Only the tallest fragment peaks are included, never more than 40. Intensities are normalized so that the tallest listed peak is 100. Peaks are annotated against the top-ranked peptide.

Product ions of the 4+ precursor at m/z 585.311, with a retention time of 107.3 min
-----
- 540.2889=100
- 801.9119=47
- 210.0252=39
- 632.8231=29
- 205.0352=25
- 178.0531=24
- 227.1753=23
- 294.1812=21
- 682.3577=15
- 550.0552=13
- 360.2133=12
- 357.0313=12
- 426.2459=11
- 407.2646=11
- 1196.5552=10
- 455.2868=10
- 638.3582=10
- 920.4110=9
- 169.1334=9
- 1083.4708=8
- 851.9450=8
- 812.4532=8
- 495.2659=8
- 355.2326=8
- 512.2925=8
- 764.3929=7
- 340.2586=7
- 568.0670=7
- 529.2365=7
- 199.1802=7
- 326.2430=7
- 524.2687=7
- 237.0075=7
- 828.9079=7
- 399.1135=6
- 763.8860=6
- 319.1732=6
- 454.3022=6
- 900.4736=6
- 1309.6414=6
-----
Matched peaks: {"b5": 540.2889, "y13^2+": 801.9119, "b12^2+": 632.8231, "int. II": 227.1753, "y2": 294.1812, "b13^2+": 682.3577, "b4": 426.2459, "y3": 407.2646, "y6": 812.4532, "a5": 512.2925, "b14^2+ iso1": 764.3929, "int. II-CO": 199.1802, "b14^2+": 763.8860, "b6^2+": 319.1732}
Possible identities:
* RPTANPVAARDDVYEYIIFK [90%]
Formula: C107H164N28O31 | Theoretical neutral mass: 2337.2117 Da | Intensity explained: 52% | Protein: Protein LSM14 homolog car-1 (car-1, Q9XW17) | Precursor neutral mass: 2337.215 Da | Order not shown by the fragments: R1-A4, A8-D12, E15-I17, F19-K20

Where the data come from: Derived from Caenorhabditis elegans. The study asks whether mild iron depletion, through frataxin silencing or the iron chelator bipyridine, protects C. elegans against hypoxia-, age- and proteotoxicity-induced neuromuscular decline, possibly by counteracting ferroptosis. Proteomics of worm lysates was used to examine the mechanism. Recorded for this sample: material: whole worms; extract: tryptic digest of worm lysate. Cleavage enzyme: trypsin. Mass spectrometer used: Q Exactive.